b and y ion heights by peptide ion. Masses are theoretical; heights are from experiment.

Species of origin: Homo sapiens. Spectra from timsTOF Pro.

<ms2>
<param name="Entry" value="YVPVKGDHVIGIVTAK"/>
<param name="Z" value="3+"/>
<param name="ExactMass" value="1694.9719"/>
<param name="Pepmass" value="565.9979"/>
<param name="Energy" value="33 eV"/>
<masses>218.150 263.139 319.198 418.266 448.735 531.350 555.319 588.372 619.367 668.901 701.456 717.427 800.524 1109.631 1278.720</masses>
<heights>62 63 43 35 68 39 33 27 100 43 61 31 31 28 22</heights>
<ann>"y2" "b2" "y3" "y4" "b8++" "y5" "y11++" "y6" "y12++" "y13++" "y7" "y14++" "y8" "y11" "b12"</ann>
</ms2>

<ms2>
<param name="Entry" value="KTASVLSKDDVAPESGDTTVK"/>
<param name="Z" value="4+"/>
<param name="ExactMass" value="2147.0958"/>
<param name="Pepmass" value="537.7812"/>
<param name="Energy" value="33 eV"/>
<masses>244.147 347.229 467.230 487.287 523.280 600.372 620.325 667.310 707.357 836.400 933.452</masses>
<heights>81 58 100 77 33 69 16 58 97 12 11</heights>
<ann>"b5++" "y3" "y9++" "b5" "b10++" "b6" "y6" "y13++" "y7" "y8" "y9"</ann>
</ms2>

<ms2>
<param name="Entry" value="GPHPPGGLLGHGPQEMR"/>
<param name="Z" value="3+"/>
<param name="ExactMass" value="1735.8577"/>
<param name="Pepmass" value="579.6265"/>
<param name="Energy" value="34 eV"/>
<masses>292.140 435.202 512.753 563.261 626.317 660.313 674.843 713.373 717.335 723.370 826.457 854.394 883.478 911.415 1137.583</masses>
<heights>44 57 46 68 43 39 100 57 93 79 61 46 55 31 48</heights>
<ann>"b3" "y3" "y9++" "y4" "y12++" "y5" "y13++" "b8" "y6" "y14++" "b9" "y7" "b10" "y8" "y10"</ann>
</ms2>

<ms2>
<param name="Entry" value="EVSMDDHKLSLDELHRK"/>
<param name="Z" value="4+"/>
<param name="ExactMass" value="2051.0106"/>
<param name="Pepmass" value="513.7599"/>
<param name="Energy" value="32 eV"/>
<masses>399.217 528.245 553.357 555.817 682.399 797.426 803.421 910.510 997.543 1110.627 1238.722</masses>
<heights>100 49 27 77 49 64 52 31 50 40 23</heights>
<ann>"y6++" "b9++" "y4" "y9++" "y5" "y6" "y13++" "y7" "y8" "y9" "y10"</ann>
</ms2>

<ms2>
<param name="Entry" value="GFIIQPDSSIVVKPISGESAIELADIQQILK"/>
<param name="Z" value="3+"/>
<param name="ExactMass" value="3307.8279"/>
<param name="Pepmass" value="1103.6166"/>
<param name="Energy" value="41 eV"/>
<masses>260.197 318.181 429.258 431.265 501.340 559.324 629.398 742.482 857.509 928.546 963.033 978.028 1027.081 1041.630 1058.552 1070.088 1134.610 1182.691 1226.670 1256.688 1375.763 1496.334</masses>
<heights>58 100 22 74 60 40 25 82 40 49 69 58 45 26 37 62 39 75 51 48 38 12</heights>
<ann>"y2" "b3" "y7++" "b4" "y4" "b5" "y5" "y6" "y7" "y8" "y18++" "b19++" "y19++" "y9" "b10" "b21++" "b22++" "y22++" "b24++" "b12" "y26++" "y28++"</ann>
</ms2>

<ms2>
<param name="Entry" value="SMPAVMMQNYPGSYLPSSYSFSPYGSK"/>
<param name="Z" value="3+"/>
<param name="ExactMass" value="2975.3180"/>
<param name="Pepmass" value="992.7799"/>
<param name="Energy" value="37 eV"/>
<masses>436.711 486.238 551.282 617.279 653.801 710.343 785.383 872.415 912.428 990.421 1306.595 1394.590 1419.679 1670.738</masses>
<heights>7 48 42 14 69 100 54 67 49 21 8 28 33 18</heights>
<ann>"y8++" "b5" "y5" "b6" "y12++" "y13++" "y7" "y8" "y17++" "b9" "y12" "b13" "y13" "b15"</ann>
</ms2>

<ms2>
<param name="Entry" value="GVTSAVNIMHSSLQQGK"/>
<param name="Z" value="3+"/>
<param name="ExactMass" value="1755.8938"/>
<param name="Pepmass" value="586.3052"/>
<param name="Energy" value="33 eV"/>
<masses>332.193 416.214 442.733 460.251 508.253 573.336 621.817 660.367 671.351 706.869 747.400 750.385 777.391 800.909 884.458 1010.509 1015.499 1128.583 1242.626 1699.880</masses>
<heights>49 70 8 96 98 88 95 36 80 100 47 72 41 68 42 20 44 59 26 8</heights>
<ann>"y3" "b5" "y8++" "y4" "y9++" "y5" "y11++" "y6" "y12++" "y13++" "y7" "y14++" "b15++" "y15++" "y8" "b10" "y9" "y10" "y11" "y16"</ann>
</ms2>

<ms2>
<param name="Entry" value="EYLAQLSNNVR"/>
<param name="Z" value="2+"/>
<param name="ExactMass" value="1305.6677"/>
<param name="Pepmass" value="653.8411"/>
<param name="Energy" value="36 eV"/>
<masses>293.113 388.230 406.197 502.273 589.305 702.389 830.448 901.485 1014.569</masses>
<heights>100 4 25 32 21 82 21 38 32</heights>
<ann>"b2" "y3" "b3" "y4" "y5" "y6" "y7" "y8" "y9"</ann>
</ms2>

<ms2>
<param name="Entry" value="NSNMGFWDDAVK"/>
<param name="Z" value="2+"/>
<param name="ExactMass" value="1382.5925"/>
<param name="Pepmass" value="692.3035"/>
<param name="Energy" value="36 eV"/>
<masses>316.125 432.245 504.187 547.272 733.352 880.420 937.441 1068.482 1182.525 1269.557</masses>
<heights>37 68 48 50 100 50 85 35 16 56</heights>
<ann>"b3" "y4" "b5" "y5" "y6" "y7" "y8" "y9" "y10" "y11"</ann>
</ms2>

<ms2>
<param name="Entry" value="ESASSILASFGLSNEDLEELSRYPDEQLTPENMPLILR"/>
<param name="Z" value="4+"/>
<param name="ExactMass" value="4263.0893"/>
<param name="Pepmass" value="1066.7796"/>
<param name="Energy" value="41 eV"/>
<masses>288.203 541.805 575.267 592.329 611.424 688.351 712.900 742.464 846.420 883.461 985.550 993.489 1050.510 1082.603 1086.560 1163.594 1183.650 1250.626 1272.144 1420.659 1484.688</masses>
<heights>58 83 69 100 56 87 17 55 37 49 37 47 47 70 86 61 61 51 46 95 51</heights>
<ann>"y2" "y9++" "b6" "y10++" "y5" "b7" "y12++" "y6" "b9" "y15++" "y8" "b10" "b11" "y9" "y18++" "b12" "y10" "b13" "y21++" "b26++" "b27++"</ann>
</ms2>

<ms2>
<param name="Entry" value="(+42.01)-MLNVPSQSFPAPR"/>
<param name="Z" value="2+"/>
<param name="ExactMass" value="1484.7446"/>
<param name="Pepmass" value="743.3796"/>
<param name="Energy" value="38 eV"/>
<masses>272.172 287.142 401.185 440.262 500.254 587.330 674.362 802.421 889.453 986.505 1046.498 1085.574 1199.617</masses>
<heights>46 42 51 73 70 100 19 60 67 75 6 26 65</heights>
<ann>"y2" "b2" "b3" "y4" "b4" "y5" "y6" "y7" "y8" "y9" "b9" "y10" "y11"</ann>
</ms2>

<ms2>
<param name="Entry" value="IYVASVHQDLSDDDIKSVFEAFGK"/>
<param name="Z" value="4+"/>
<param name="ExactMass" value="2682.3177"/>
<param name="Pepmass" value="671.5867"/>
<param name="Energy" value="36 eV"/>
<masses>204.134 277.155 351.203 422.240 506.777 507.256 551.282 563.319 620.832 633.361 678.346 698.351 779.375 797.419 835.917 836.397 884.451 893.431 900.444 957.460 1012.546 1025.990 1125.630 1154.558 1204.092 1558.702</masses>
<heights>54 23 37 52 100 38 31 47 32 37 24 94 37 32 22 38 69 41 37 48 41 20 17 27 33 22</heights>
<ann>"y2" "b2" "y3" "y4" "y9++" "b9++" "y5" "y10++" "y11++" "b6" "y12++" "y6" "y14++" "y7" "y15++" "b15++" "y8" "y16++" "b16++" "y17++" "y9" "y18++" "y10" "y21++" "y22++" "b14"</ann>
</ms2>

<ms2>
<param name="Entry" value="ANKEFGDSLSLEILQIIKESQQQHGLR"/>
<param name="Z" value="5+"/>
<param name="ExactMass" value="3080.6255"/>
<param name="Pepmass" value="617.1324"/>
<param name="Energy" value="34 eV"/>
<masses>345.224 425.190 443.225 477.249 482.283 590.293 610.342 647.315 662.360 718.902 738.401 759.396 762.342 782.931 839.473 849.374 936.509 960.537 962.458 1082.534 1210.629 1323.713</masses>
<heights>63 51 51 23 45 73 73 61 14 68 46 29 43 100 37 75 20 34 36 18 36 14</heights>
<ann>"y3" "b8++" "b4" "y8++" "y4" "b5" "y5" "b6" "y11++" "y12++" "y6" "b14++" "b7" "y13++" "y14++" "b8" "b17++" "y16++" "b9" "y9" "y10" "y11"</ann>
</ms2>

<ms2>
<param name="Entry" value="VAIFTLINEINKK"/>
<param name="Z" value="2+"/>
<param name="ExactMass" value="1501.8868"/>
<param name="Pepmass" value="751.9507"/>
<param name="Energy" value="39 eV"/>
<masses>275.208 284.197 389.251 431.265 502.335 532.313 631.377 645.397 745.420 758.481 858.504 971.588 1001.567 1072.636 1114.651 1219.704 1332.789</masses>
<heights>47 83 100 46 91 93 79 74 97 33 52 63 35 86 35 39 61</heights>
<ann>"y2" "b3" "y3" "b4" "y4" "b5" "y5" "b6" "y6" "b7" "y7" "y8" "b9" "y9" "b10" "y10" "y11"</ann>
</ms2>